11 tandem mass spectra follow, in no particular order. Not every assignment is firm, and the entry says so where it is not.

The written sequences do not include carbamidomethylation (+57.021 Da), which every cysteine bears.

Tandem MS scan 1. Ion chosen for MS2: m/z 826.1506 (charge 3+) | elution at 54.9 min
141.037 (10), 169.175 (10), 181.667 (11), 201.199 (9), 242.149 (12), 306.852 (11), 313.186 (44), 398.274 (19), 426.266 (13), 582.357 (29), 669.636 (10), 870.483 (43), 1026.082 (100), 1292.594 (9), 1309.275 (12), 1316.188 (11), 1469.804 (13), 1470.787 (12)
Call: AALGLPTLPELNRPVPSPAPPQLK [60%]
Observed mass: 2475.430 Da
Interpreted peaks:
  242.149 QL internal
  313.186 b4
  398.274 a5
  426.266 b5
  582.357 y5
  870.483 y16++
  1026.082 y19++

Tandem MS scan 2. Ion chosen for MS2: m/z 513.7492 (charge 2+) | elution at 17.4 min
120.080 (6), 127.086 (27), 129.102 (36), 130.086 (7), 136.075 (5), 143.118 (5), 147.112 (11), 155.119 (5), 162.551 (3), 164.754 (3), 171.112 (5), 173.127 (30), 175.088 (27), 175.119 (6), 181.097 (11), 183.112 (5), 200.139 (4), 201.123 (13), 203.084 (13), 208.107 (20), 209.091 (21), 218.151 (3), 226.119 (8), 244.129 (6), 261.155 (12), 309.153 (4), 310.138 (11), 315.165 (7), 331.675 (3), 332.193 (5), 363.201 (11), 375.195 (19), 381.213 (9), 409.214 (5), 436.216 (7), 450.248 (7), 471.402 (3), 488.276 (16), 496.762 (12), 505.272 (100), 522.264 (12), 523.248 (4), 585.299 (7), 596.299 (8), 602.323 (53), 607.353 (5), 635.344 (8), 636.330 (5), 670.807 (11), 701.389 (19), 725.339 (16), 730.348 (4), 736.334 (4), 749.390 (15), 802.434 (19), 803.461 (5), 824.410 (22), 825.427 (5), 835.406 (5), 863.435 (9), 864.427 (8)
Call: AMVETYNAK [99%]
PTMs: none | Cleavages seen: 6 of 8 | Source protein: N-alpha-acetyltransferase daf-31 (daf-31, O61219) | Protein positions: 97-105 | Protein's organism: Caenorhabditis elegans | Observed mass: 1025.484 Da
Interpreted peaks:
  129.102 y1-H2O
  130.086 y1-NH3
  136.075 imm Y
  147.112 y1
  175.088 a2
  200.139 y2-H2O
  201.123 y2-NH3
  203.084 b2
  218.151 y2
  315.165 y3-NH3
  332.193 y3
  596.299 y5
  725.339 y6
  824.410 y7

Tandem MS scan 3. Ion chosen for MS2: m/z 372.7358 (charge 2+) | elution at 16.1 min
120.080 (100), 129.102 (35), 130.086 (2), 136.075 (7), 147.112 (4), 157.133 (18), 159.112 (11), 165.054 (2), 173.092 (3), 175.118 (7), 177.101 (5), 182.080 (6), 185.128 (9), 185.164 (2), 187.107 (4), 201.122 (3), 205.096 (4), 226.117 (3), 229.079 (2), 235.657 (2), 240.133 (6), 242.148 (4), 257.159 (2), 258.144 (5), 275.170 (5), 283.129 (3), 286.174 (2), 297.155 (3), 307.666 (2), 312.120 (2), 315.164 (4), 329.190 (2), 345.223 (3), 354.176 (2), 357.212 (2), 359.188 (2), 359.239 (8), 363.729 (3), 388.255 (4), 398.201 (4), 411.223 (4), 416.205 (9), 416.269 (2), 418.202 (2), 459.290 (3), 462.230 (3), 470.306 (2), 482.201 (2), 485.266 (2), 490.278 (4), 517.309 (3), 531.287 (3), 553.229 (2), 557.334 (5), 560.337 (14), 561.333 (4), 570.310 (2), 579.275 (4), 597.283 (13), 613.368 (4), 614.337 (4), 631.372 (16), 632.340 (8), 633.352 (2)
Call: LATAQLK [99%]
PTMs: none | Cleavages seen: 6 of 6 | Source protein: Matrix-remodeling-associated protein 7 (C05G5.3, Q17677) | Protein positions: 157-163 | Protein's organism: Caenorhabditis elegans | Observed mass: 743.457 Da
Interpreted peaks:
  129.102 y1-H2O
  130.086 y1-NH3
  147.112 y1
  157.133 a2
  185.128 b2
  286.174 b3
  357.212 b4
  363.729 precursor-H2O++
  388.255 y3
  459.290 y4
  485.266 b5
  560.337 y5
  613.368 y6-H2O
  631.372 y6

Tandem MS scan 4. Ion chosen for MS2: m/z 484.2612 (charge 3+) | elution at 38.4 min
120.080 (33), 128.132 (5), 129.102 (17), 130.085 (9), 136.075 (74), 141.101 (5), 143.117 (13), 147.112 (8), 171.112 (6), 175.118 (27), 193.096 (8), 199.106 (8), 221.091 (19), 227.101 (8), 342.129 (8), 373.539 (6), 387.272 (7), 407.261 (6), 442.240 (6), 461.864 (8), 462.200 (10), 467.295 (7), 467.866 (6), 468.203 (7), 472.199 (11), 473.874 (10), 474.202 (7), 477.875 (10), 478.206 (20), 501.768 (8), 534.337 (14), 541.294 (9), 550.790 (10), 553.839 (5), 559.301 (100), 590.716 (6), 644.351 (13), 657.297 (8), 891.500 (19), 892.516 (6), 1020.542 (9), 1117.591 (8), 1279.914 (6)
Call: YGLPEDNKFLVR [99%]
PTMs: none | Cleavages seen: 8 of 11 | Source protein: Polycomb protein mes-3 (mes-3, Q10665) | Protein positions: 100-111 | Protein's organism: Caenorhabditis elegans | Observed mass: 1449.762 Da
Interpreted peaks:
  120.080 imm F
  136.075 imm Y
  143.117 GL-CO internal
  171.112 GL internal
  175.118 y1
  193.096 a2
  199.106 PE-CO internal
  221.091 b2
  227.101 PE internal
  342.129 PED internal
  387.272 y3
  501.768 y8-H2O++
  534.337 y4
  550.790 y9-NH3++
  559.301 y9++
  644.351 y11++
  891.500 y7
  1020.542 y8
  1117.591 y9

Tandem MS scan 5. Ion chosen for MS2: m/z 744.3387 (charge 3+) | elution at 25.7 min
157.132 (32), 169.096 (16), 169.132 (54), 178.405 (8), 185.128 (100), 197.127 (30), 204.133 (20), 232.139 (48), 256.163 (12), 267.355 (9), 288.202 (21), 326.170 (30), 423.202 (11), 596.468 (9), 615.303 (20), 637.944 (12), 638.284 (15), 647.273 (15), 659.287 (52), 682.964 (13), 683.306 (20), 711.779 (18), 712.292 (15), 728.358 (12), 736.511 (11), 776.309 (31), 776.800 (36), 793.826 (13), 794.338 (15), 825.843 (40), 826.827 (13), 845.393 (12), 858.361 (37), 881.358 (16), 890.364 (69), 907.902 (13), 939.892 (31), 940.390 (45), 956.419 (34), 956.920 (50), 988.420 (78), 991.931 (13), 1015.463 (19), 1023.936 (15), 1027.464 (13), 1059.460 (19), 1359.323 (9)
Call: LAAPVEVEEM(+15.99)EGDNNRNDGR [99%]
PTMs: oxidation on M10 | Cleavages seen: 11 of 19 | Source protein: Condensin complex subunit dpy-26 (dpy-26, G5EGE9) | Protein positions: 665-684 | Protein's organism: Caenorhabditis elegans | Observed mass: 2229.994 Da
Interpreted peaks:
  157.132 a2
  169.096 AP internal
  169.132 PV-CO internal
  185.128 b2
  197.127 PV internal
  232.139 y2
  256.163 b3
  326.170 PVE internal
  423.202 y7++
  647.273 y11++
  659.287 y17+++
  682.964 y18+++
  711.779 y12++
  776.309 y13++
  825.843 y14++
  845.393 y7
  858.361 y15-CH4SO++
  881.358 y15-H2O++
  890.364 y15++
  939.892 y16++
  940.390 y16++ iso1
  956.419 y17-CH4SO++
  956.920 y17-CH4SO++ iso1
  988.420 y17++
  991.931 b18-NH3++
  1023.936 y18++
  1027.464 y19-CH4SO++
  1059.460 y19++

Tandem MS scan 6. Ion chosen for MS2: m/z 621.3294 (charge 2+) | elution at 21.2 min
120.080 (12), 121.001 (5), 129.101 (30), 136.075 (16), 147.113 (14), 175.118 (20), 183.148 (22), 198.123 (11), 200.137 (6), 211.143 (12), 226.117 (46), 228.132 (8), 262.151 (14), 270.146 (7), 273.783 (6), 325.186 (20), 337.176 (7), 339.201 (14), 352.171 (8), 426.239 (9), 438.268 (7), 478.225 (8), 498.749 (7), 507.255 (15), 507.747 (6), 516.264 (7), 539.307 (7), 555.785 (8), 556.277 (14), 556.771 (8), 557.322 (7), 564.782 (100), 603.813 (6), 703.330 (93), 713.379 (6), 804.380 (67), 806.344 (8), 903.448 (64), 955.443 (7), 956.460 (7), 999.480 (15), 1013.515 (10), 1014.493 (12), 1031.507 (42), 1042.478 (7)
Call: LPQVTPQSESR [99%]
PTMs: none | Cleavages seen: 8 of 10 | Source protein: SH3 domain-containing protein (abi-1, Q10929) | Protein positions: 217-227 | Protein's organism: Caenorhabditis elegans | Observed mass: 1240.644 Da
Interpreted peaks:
  175.118 y1
  183.148 a2
  198.123 PQ-CO internal
  200.137 QV-CO internal
  211.143 b2
  226.117 PQ internal
  228.132 QV internal
  262.151 y2
  325.186 PQV internal
  339.201 b3
  352.171 y6++
  438.268 b4
  478.225 y4
  507.255 y9-H2O++
  507.747 y9-NH3++
  516.264 y9++
  555.785 y10-H2O++
  556.277 y10-NH3++
  564.782 y10++
  703.330 y6
  804.380 y7
  903.448 y8
  1014.493 y9-NH3
  1031.507 y9

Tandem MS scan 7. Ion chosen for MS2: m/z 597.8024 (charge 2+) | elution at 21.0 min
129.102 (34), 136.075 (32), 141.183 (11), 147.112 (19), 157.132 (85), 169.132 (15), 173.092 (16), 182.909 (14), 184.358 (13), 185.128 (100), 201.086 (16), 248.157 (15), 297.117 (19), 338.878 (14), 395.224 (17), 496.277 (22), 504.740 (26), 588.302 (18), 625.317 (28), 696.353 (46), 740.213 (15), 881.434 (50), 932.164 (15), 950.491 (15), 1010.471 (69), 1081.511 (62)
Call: IAEGQAETFTK [99%]
PTMs: none | Cleavages seen: 9 of 10 | Source protein: Nitric oxide synthase-interacting protein homolog (R05G6.4, Q21755) | Protein positions: 101-111 | Protein's organism: Caenorhabditis elegans | Observed mass: 1193.590 Da
Interpreted peaks:
  129.102 y1-H2O
  147.112 y1
  157.132 a2
  173.092 AE-CO internal
  185.128 b2
  201.086 AE internal
  248.157 y2
  395.224 y3
  496.277 y4
  625.317 y5
  696.353 y6
  881.434 y8
  1010.471 y9
  1081.511 y10

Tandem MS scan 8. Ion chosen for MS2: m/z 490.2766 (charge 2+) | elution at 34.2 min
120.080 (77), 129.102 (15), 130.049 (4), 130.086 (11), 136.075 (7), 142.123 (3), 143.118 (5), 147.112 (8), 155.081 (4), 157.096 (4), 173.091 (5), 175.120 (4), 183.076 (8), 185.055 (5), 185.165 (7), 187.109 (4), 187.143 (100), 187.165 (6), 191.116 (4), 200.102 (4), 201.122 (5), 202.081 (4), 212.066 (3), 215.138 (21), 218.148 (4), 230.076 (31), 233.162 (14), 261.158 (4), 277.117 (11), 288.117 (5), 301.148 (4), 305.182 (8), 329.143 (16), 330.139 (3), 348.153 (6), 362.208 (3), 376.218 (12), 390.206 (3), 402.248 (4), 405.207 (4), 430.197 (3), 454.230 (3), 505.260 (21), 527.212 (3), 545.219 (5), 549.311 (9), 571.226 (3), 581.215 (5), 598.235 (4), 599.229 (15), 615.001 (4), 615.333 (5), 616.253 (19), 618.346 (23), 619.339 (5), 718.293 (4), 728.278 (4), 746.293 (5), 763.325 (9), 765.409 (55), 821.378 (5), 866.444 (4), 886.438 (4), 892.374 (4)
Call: TLFIEASAK [99%]
PTMs: none | Cleavages seen: 7 of 8 | Source protein: Ras-related protein Rab-18 (rab-18, Q8MXS1) | Protein positions: 148-156 | Protein's organism: Caenorhabditis elegans | Observed mass: 978.539 Da
Interpreted peaks:
  120.080 imm F
  129.102 y1-H2O
  130.086 y1-NH3
  147.112 y1
  187.143 a2
  201.122 y2-NH3
  215.138 b2
  218.148 y2
  233.162 LF-CO internal
  261.158 LF internal
  288.117 EAS internal
  305.182 y3
  362.208 b3
  376.218 y4
  505.260 y5
  618.346 y6
  765.409 y7

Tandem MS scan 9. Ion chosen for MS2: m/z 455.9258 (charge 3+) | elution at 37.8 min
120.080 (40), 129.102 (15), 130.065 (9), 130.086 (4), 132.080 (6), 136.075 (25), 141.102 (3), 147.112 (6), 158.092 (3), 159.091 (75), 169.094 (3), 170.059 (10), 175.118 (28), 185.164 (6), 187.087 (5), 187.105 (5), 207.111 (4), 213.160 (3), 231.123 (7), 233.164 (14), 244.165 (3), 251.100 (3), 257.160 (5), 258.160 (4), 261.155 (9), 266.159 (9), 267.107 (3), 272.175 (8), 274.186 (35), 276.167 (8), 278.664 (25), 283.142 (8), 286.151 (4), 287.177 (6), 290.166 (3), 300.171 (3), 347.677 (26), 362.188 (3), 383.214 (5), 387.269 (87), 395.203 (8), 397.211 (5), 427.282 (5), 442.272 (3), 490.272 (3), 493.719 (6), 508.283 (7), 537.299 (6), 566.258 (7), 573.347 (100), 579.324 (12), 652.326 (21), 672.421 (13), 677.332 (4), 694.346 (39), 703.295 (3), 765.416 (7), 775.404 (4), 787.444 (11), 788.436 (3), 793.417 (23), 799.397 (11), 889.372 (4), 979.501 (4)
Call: KHELADVWLVR [99%]
PTMs: none | Cleavages seen: 9 of 10 | Source protein: 60S ribosomal export protein NMD3 (CELE_T25G3.3, Q22792) | Protein positions: 337-347 | Protein's organism: Caenorhabditis elegans | Observed mass: 1364.756 Da
Interpreted peaks:
  158.092 y1-NH3
  159.091 imm W
  175.118 y1
  185.164 LV-CO internal
  213.160 LV internal
  257.160 y2-NH3
  258.160 VW-CO internal
  266.159 b2
  267.107 HE internal
  272.175 WL-CO internal
  274.186 y2
  278.664 y4-NH3++
  286.151 VW internal
  287.177 y4++
  290.166 b5++
  300.171 WL internal
  347.677 b6++
  387.269 y3
  395.203 b3
  397.211 b7++
  490.272 b4-H2O
  508.283 b4
  573.347 y4
  579.324 b5
  672.421 y5
  694.346 b6
  765.416 a7
  775.404 b7-H2O
  787.444 y6
  793.417 b7
  979.501 b8

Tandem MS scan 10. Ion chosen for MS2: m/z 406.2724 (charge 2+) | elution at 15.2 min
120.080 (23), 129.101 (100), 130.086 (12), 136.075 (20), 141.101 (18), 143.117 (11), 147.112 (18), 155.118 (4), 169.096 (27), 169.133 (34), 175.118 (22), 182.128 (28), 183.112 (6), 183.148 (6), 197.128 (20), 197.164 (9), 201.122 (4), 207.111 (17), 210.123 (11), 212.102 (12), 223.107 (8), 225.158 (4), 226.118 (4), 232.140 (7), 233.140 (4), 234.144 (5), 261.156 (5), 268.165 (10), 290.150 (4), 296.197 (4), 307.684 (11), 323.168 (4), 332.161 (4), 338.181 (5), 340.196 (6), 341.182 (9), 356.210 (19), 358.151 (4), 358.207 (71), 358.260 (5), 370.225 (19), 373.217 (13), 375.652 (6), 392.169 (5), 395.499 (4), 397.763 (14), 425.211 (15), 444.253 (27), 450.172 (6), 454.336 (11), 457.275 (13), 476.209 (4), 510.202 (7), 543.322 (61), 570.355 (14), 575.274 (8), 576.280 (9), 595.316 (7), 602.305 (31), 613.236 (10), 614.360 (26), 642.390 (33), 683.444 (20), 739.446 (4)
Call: KLLVPNK [99%]
PTMs: none | Cleavages seen: 6 of 6 | Source protein: Vacuolar protein sorting-associated protein 29 (vps-29, Q86D99) | Protein positions: 28-34 | Protein's organism: Caenorhabditis elegans | Observed mass: 810.530 Da
Interpreted peaks:
  129.101 y1-H2O
  130.086 y1-NH3
  147.112 y1
  225.158 b2-NH3
  261.156 y2
  340.196 y3-H2O
  341.182 y3-NH3
  358.207 y3
  454.336 b4
  457.275 y4
  570.355 y5
  683.444 y6

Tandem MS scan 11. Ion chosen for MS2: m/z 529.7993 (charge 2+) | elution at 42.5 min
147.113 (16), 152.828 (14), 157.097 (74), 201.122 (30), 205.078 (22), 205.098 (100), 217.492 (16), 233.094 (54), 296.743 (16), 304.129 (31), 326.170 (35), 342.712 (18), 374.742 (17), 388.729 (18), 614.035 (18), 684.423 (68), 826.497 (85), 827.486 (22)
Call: TMAAPLDIVK [90%]
PTMs: none | Cleavages seen: 4 of 9 | Source protein: DNA-directed RNA polymerase subunit beta (rpc-2, Q27492) | Protein positions: 408-417 | Protein's organism: Caenorhabditis elegans | Observed mass: 1057.584 Da
Interpreted peaks:
  147.113 y1
  205.098 a2
  233.094 b2
  304.129 b3
  326.170 PLD internal
  342.712 y6++
  684.423 y6
  826.497 y8

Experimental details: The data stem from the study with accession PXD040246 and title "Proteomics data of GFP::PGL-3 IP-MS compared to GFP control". The sample is from Caenorhabditis elegans. Conditions of this sample: material: embryos; treatment: heat stress (26 °C); extract: GFP-Trap immunoprecipitation. Protease: trypsin. Spectra were acquired by HCD fragmentation; the instrument was Orbitrap Exploris 480.